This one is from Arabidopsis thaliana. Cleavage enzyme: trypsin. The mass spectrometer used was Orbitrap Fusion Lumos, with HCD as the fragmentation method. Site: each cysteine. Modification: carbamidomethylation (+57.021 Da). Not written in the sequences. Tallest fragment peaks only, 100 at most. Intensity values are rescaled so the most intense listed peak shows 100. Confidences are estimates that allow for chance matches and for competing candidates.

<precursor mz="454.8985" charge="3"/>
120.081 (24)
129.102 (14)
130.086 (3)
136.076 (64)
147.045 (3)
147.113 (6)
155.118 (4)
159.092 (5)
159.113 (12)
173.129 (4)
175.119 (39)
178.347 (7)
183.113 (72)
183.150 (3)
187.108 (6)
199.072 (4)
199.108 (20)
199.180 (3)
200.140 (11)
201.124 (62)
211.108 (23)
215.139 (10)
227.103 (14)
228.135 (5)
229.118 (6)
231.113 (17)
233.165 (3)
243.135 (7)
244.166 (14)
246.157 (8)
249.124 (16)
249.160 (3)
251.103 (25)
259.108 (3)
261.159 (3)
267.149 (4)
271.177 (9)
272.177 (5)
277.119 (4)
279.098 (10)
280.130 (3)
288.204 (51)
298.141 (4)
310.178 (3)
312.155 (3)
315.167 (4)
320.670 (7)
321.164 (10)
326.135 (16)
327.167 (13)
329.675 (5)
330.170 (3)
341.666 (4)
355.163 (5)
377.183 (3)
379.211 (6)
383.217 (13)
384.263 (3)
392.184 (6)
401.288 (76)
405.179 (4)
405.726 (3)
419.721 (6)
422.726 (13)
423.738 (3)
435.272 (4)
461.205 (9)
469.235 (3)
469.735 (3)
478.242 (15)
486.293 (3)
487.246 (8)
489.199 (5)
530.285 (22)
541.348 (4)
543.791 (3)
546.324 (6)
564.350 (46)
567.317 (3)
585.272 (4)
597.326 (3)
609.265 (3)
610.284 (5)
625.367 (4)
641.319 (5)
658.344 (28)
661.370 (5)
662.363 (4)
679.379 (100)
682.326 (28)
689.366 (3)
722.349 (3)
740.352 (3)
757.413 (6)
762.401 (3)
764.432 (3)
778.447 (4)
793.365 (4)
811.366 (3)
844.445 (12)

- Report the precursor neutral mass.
  The neutral mass is 1361.674 Da, from (m/z − 1.00728) × 3.

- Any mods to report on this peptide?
  No modification to report.

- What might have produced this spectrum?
  EFLESVQFHAR (confidence 99%)

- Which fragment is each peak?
  175.119 is y1 +R | 246.157 is y2 +A | 383.217 is y3 +H | 530.285 is y4 +F | 658.344 is y5 +Q | 329.675 is y5++ | 757.413 is y6 +V | 379.211 is y6++ | 844.445 is y7 +S | 422.726 is y7++ | 487.246 is y8++ +E | 543.791 is y9++ +L | 277.119 is b2 +EF | 641.319 is y5-NH3 | 321.164 is y5-NH3++ | 478.242 is y8-H2O++ | 259.108 is b2-H2O | 249.124 is a2 | 315.167 is int SVQ | 120.081 is immonium F
Apparently also in the isolation window: EVDYLLR (2+), giving 229.118 is b2 | 288.204 is y2 | 401.288 is y3 | 564.350 is y4 | 679.379 is y5 | 778.447 is y6